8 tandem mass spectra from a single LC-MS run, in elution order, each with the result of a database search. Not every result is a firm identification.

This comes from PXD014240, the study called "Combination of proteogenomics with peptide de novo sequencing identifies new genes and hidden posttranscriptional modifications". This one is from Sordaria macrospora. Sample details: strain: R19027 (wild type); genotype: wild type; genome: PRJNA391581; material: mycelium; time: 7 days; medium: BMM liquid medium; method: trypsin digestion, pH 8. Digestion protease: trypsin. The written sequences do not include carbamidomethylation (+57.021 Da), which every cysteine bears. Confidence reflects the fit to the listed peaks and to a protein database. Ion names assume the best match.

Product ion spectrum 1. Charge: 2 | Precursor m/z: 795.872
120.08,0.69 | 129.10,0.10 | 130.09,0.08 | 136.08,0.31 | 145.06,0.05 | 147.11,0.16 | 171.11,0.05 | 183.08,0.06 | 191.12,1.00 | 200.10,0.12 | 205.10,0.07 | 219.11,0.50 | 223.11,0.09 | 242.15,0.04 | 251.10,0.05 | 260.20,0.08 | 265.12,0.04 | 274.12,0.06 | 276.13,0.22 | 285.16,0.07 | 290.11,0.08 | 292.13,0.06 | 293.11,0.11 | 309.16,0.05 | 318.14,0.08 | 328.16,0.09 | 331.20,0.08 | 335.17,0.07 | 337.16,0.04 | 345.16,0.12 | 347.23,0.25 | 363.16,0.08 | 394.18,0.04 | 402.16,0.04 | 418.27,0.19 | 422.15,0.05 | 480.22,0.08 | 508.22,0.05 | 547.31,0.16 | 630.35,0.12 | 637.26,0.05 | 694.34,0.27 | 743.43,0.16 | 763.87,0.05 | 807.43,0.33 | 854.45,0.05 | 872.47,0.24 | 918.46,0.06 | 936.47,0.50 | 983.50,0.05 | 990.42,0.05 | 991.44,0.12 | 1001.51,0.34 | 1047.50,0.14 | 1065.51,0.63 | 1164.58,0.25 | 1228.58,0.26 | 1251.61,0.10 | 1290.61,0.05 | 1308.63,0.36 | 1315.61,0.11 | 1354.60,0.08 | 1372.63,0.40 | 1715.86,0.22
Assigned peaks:
147.11 y1+ +K
260.20 y2+ +L
347.23 y3+ +S
418.27 y4+ +A
547.31 y5+ +E
694.34 y6+ +M(ox)
807.43 y7+ +L
936.47 y8+ +E
1065.51 y9+ +E
1228.58 y10+ +Y
1315.61 y11+ +S
1372.63 y12+ +G
219.11 b2+ +AF
276.13 b3+ +G
363.16 b4+ +S
129.10 y1-H2O+
130.09 y1-NH3+
630.35 y6-CH4SO+
743.43 y7-CH4SO+
872.47 y8-CH4SO+
918.46 y8-H2O+
1001.51 y9-CH4SO+
1047.50 y9-H2O+
1164.58 y10-CH4SO+
1251.61 y11-CH4SO+
1308.63 y12-CH4SO+
345.16 b4-H2O+
508.22 b5-H2O+
637.26 b6-H2O+
191.12 a2+
335.17 a4+
763.87 precursor-CH4SO++
145.06 int. GS
205.10 int. FG
223.11 int. SY-CO
251.10 int. SY
265.12 int. YE-CO
274.12 int. FGS-H2O
292.13 int. FGS
293.11 int. YE
422.15 int. YEE
120.08 immonium F
136.08 immonium Y
Interpretation: AFGSYEELM(ox)EASLK (0.99)
Mods: oxidation on M9 | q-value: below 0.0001 | Source protein: Probable enoyl-CoA hydratase, mitochondrial (SMACR_02210, A0A8S8ZMR8) | Protein positions: 221-234

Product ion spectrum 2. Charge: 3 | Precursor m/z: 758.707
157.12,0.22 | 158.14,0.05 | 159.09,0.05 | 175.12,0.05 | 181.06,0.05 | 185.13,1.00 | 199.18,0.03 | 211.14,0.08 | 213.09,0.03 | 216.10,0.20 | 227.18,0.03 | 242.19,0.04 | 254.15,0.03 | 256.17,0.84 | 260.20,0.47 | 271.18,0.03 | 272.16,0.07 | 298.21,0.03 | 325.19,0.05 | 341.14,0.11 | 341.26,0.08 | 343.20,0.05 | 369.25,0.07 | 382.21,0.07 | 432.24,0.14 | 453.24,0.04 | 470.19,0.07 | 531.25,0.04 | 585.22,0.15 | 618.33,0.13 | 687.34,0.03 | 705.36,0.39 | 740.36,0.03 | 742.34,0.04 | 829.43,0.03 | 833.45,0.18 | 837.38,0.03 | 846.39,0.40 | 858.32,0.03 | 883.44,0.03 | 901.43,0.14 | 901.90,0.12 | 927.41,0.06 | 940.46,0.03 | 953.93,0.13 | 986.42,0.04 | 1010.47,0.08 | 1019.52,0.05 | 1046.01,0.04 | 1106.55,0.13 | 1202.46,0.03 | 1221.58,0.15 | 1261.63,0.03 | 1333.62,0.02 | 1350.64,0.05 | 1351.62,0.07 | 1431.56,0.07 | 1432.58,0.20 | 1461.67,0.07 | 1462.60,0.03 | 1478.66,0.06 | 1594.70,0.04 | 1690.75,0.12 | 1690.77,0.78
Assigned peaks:
260.20 y2+ +LK
432.24 y4+ +GD
618.33 y5+ +W
705.36 y6+ +S
833.45 y7+ +K
1019.52 y8+ +W
1106.55 y9+ +S
1221.58 y10+ +D
1350.64 y11+ +E
1478.66 y12+ +Q
1690.77 y14+ +PD
185.13 b2+ +AL
256.17 b3+ +A
369.25 b4+ +L
242.19 y2-H2O+
687.34 y6-H2O+
1333.62 y11-NH3+
1461.67 y12-NH3+
837.38 y14-NH3++
341.26 a4+
213.09 int. PD
216.10 int. SQ
254.15 int. ALS-H2O
272.16 int. ALS
298.21 int. LAL
341.14 int. QPD
470.19 int. PDQE
585.22 int. PDQED
159.09 immonium W
Interpretation: ALALSQPDQEDSWKSWGDLK (0.99)
Mods: none | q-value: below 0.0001 | Source protein: HECT-type E3 ubiquitin transferase (SMACR_06263, A0A8S8ZDN5) | Protein positions: 265-284

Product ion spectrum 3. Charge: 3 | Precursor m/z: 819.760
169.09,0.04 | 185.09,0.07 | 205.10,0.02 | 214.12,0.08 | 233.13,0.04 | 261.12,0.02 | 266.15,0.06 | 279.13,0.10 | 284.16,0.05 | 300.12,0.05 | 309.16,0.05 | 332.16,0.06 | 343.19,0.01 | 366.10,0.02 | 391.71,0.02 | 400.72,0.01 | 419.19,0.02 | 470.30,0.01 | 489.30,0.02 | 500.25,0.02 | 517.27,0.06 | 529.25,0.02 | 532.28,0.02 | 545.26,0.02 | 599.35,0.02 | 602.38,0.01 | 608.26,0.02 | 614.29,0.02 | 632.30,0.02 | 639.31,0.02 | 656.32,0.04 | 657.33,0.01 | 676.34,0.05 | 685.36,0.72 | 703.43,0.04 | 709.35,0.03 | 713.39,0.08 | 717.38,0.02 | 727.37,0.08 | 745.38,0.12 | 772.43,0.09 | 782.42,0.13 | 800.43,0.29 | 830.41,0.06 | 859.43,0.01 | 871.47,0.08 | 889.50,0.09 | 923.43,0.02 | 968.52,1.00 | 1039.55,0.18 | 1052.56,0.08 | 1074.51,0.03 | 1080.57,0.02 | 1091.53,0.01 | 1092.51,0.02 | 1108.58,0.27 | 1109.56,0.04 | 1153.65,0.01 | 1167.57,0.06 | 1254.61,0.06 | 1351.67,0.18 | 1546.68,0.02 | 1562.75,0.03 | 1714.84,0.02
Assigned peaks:
517.27 y5+
685.36 y7+ +PA
968.52 y10+ +PSV
1039.55 y11+ +A
214.12 b2+ +VN
632.30 b6+
745.38 b7+ +L
332.16 y3-NH3+
500.25 y5-NH3+
614.29 b6-H2O+
185.09 int. PS
233.13 int. PY-CO
261.12 int. PY
266.15 int. PAP
284.16 int. PSV
419.19 int. PYAS
532.28 int. PYASL
Interpretation: VNPYASLPSSTTSLAPSVPAPASSR (0.90)
Mods: none | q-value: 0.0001 | Source protein: Protein transport protein sec16 (SMACR_02664, A0A8S9A4I7) | Protein positions: 766-790

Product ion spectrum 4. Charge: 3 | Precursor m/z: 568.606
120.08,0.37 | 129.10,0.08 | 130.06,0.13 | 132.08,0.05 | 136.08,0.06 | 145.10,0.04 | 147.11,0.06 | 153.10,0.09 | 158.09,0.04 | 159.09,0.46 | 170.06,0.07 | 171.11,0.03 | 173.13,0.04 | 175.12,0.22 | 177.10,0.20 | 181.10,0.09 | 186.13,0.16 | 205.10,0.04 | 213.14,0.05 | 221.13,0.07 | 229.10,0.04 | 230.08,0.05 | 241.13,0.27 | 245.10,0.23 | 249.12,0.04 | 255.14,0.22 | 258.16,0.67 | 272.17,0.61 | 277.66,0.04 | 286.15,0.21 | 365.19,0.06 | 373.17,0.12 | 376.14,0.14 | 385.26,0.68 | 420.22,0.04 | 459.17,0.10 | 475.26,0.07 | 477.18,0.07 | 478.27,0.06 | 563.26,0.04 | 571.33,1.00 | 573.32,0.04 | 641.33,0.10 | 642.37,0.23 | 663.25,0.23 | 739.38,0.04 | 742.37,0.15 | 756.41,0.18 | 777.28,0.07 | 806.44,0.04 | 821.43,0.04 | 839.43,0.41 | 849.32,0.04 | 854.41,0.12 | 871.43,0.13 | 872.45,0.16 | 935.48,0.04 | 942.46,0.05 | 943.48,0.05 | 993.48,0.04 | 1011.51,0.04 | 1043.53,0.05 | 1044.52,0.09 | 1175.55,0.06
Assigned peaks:
175.12 y1+ +R
272.17 y2+ +P
385.26 y3+ +L
571.33 y4+ +W
642.37 y5+ +A
756.41 y6+ +N
871.43 y7+ +D
1043.53 y9+ +TA
286.15 b2+ +WV
158.09 y1-NH3+
255.14 y2-NH3+
277.66 y4-NH3++
739.38 y6-NH3+
854.41 y7-NH3+
258.16 a2+
229.10 int. PM
230.08 int. DN
376.14 int. PMM(ox)
477.18 int. PMM(ox)T
663.25 int. PMM(ox)TAD
159.09 immonium W
Interpretation: WVPMM(ox)TADNAWLPR (0.60); alternatively WVPM(ox)MTADNAWLPR (0.40)
Same sequence; the site is what is uncertain.
Source protein: Elongation factor 3 (SMACR_03040, A0A8S8ZNZ7) | Protein positions: 841-854
Looks chimeric with: GFQTFITAPTYLMSK, charge 3, m/z 568.96; its peaks: y1+ 147.11, b2+ 205.10, y3+ 365.19, y4+ 478.27, y5+ 641.33, y6+ 742.37, y7+ 839.43, y9+ 1011.51

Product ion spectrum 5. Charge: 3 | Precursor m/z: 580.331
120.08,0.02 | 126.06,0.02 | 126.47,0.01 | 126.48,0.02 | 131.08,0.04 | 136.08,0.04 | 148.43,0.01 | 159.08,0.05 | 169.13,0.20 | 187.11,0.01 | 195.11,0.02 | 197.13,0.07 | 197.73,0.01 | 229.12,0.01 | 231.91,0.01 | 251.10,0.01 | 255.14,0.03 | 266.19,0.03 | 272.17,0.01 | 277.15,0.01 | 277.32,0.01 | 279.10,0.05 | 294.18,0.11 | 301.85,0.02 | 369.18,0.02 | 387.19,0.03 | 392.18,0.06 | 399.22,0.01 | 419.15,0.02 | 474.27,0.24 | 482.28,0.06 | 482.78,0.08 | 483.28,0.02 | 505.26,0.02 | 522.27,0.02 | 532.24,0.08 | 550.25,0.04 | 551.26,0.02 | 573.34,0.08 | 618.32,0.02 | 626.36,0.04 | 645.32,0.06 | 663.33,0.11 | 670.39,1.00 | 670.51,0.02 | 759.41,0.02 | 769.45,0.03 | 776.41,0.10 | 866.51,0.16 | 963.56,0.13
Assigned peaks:
272.17 y2+ +PR
474.27 y4+ +TT
573.34 y5+ +V
670.39 y6+ +P
769.45 y7+ +V
866.51 y8+ +P
963.56 y9+ +P
482.28 y9++
159.08 b2+ +SA
387.19 b4+ +ID
550.25 b5+ +Y
663.33 b6+ +L
776.41 b7+ +L
255.14 y2-NH3+
369.18 b4-H2O+
532.24 b5-H2O+
645.32 b6-H2O+
131.08 a2+
169.13 int. PV-CO
195.11 int. PP
197.13 int. PV
229.12 int. ID
251.10 int. DY-CO
277.15 int. YL
279.10 int. DY
294.18 int. PPV
392.18 int. IDY
399.22 int. PVTT
505.26 int. IDYL
136.08 immonium Y
Interpretation: SAIDYLLPPVPVTTPR (0.99)
Mods: none | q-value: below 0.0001 | Source protein: Armadillo repeat-containing protein 8 (SMACR_02425, A0A8S8ZQN9) | Protein positions: 326-341

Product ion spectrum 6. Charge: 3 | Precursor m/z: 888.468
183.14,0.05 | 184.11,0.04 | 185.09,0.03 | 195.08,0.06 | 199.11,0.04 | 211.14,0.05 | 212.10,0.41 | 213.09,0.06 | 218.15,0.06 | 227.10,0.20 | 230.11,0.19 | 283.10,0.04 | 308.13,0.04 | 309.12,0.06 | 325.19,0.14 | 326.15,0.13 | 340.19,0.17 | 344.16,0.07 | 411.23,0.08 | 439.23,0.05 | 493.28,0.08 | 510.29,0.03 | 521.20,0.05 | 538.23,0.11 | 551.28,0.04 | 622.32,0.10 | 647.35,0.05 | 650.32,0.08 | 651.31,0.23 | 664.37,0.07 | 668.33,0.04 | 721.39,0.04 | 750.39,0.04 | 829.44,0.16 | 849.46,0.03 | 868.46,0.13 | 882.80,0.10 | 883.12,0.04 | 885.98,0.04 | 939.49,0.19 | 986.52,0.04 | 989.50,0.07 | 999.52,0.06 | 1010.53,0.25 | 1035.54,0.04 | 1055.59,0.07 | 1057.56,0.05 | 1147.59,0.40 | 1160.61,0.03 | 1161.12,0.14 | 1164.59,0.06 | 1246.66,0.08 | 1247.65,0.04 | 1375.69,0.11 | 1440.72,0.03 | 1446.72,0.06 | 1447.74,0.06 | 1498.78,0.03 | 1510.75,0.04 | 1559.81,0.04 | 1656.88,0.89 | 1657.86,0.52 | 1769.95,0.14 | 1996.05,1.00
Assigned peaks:
218.15 y2+ +AK
493.28 y4+ +FQ
622.32 y5+ +E
721.39 y6+ +V
868.46 y7+ +F
939.49 y8+ +A
1010.53 y9+ +A
1147.59 y10+ +H
1246.66 y11+ +V
1375.69 y12+ +E
1446.72 y13+ +A
1559.81 y14+ +L
1656.88 y15+ +P
1769.95 y16+ +I
1996.05 y18+ +PE
1160.61 y21++ +PNL
230.11 b2+ +QT
344.16 b3+ +N
668.33 b6+ +PNL
212.10 b2-H2O+
213.09 b2-NH3+
326.15 b3-H2O+
538.23 b5-NH3+
650.32 b6-H2O+
651.31 b6-NH3+
989.50 b9-H2O+
1498.78 b14-H2O+
882.80 precursor-NH3+++
199.11 int. PE-CO
211.14 int. LP
227.10 int. PE
325.19 int. PNL
340.19 int. LPE
411.23 int. PLAE
510.29 int. PLAEV
551.28 int. PNLPE
647.35 int. PLAEVH
664.37 int. PNLPEI
Interpretation: QTNPNLPEIPLAEVHAAFVEFQAK (0.99)
Mods: none | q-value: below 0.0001 | Source protein: Uncharacterized protein (SMACR_01437, A0A8S8ZQD9) | Protein positions: 191-214

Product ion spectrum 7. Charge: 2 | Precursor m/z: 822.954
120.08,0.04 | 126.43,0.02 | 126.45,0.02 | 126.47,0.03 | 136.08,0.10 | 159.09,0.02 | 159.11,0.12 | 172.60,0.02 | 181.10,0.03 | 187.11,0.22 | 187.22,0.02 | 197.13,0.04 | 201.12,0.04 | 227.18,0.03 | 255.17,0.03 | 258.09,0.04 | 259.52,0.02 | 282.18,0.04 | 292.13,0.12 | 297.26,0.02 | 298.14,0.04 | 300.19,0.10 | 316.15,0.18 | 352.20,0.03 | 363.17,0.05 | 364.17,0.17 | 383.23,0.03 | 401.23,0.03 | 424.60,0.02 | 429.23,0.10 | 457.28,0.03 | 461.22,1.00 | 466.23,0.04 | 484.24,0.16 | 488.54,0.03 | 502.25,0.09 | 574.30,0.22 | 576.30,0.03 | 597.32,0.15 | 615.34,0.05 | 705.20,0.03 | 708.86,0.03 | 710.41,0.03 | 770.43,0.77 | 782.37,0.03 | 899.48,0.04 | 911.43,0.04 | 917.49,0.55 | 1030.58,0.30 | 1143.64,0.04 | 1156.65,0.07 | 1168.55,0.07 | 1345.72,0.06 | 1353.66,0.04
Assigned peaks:
364.17 y3+ +CGK
461.22 y4+ +P
574.30 y5+ +L
770.43 y7+ +PV
917.49 y8+ +F
1030.58 y9+ +L
1345.72 y12+ +SDI
187.11 b2+ +SV
300.19 b3+ +L
502.25 b5+ +SD
615.34 b6+ +I
282.18 b3-H2O+
484.24 b5-H2O+
597.32 b6-H2O+
710.41 b7-H2O+
159.11 a2+
197.13 int. PV
201.12 int. LS
227.18 int. IL
258.09 int. PC
298.14 int. LSD-H2O
316.15 int. LSD
429.23 int. LSDI
457.28 int. LFPV
120.08 immonium F
Interpretation: SVLSDILFPVLPCGK (0.99)
Mods: only the fixed ones | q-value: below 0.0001 | Source protein: Amidase domain-containing protein (SMACR_00040, A0A8S8ZLD5) | Protein positions: 37-51

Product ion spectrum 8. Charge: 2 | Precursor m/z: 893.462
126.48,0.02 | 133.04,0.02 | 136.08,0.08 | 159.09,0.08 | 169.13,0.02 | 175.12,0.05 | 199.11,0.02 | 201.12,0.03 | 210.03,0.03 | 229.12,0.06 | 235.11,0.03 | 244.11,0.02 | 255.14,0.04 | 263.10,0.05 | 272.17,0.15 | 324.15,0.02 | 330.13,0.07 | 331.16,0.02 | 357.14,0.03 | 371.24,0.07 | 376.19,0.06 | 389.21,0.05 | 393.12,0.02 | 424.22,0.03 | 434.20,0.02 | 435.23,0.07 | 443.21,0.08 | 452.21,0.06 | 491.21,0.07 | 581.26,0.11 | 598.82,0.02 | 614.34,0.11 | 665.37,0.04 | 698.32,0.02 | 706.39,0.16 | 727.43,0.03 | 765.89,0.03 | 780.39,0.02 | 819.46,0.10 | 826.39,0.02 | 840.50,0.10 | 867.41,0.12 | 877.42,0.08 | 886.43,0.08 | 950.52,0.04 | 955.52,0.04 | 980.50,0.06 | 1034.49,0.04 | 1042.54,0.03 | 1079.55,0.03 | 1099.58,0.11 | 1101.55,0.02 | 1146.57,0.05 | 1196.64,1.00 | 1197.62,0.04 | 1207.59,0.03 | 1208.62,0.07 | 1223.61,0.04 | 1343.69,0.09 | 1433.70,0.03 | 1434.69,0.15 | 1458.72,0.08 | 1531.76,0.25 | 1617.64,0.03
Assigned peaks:
175.12 y1+ +R
272.17 y2+ +P
371.24 y3+ +V
614.34 y5+ +GW
727.43 y6+ +L
840.50 y7+ +L
955.52 y8+ +D
1099.58 y10+ +GS
1196.64 y11+ +P
598.82 y11++
1343.69 y12+ +F
1458.72 y13+ +D
229.12 b2+ +LD
443.21 b4+ +VD
255.14 y2-NH3+
201.12 a2+
235.11 int. DF-CO
244.11 int. GW
263.10 int. DF
330.13 int. DVD
357.14 int. PGSD
159.09 immonium W
Interpretation: LDVDFPGSDLLGWVPR (0.99)
Mods: none | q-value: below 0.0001 | Source protein: 3'(2'),5'-bisphosphate nucleotidase (SMACR_04112, A0A8S8ZIN2) | Protein positions: 283-298
Looks chimeric with: CEDDNNLCYSALGWISDYLNQK, charge 3, m/z 893.39; its peaks: y3+ 389.21, y6+ 780.39, y7+ 867.41, y8+ 980.50